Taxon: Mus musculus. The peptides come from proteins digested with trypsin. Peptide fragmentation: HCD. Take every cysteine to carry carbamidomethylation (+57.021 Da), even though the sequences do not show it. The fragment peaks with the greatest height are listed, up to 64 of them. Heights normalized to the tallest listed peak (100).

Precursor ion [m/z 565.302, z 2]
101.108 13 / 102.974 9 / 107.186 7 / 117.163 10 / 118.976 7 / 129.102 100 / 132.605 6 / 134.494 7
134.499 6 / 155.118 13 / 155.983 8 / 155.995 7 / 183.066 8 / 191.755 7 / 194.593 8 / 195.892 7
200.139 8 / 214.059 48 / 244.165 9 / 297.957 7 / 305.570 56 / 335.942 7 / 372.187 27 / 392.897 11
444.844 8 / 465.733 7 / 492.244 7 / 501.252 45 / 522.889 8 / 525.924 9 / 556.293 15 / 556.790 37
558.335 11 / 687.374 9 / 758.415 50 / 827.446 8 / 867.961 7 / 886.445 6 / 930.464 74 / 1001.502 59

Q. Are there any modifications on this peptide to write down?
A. No modification to report.

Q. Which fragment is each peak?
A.
ion	m/z
y2	244.165
y5	558.335
y6	687.374
y7	758.415
y9	930.464
y9^2+	465.733
y10	1001.502
y10^2+	501.252
b2	200.139
b4	372.187
b9	886.445
b10^2+	492.244
y1-18	129.102
a1	101.108
parent-18^2+	556.293
parent-17^2+	556.790

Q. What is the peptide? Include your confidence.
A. KAGDAESRAPK
Certainty: firm

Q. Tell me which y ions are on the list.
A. y2, y5, y6, y7, y9 and y10.

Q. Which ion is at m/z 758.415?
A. Identity of m/z 758.415: y7 - the last 7 residues (AESRAPK), charge 1+.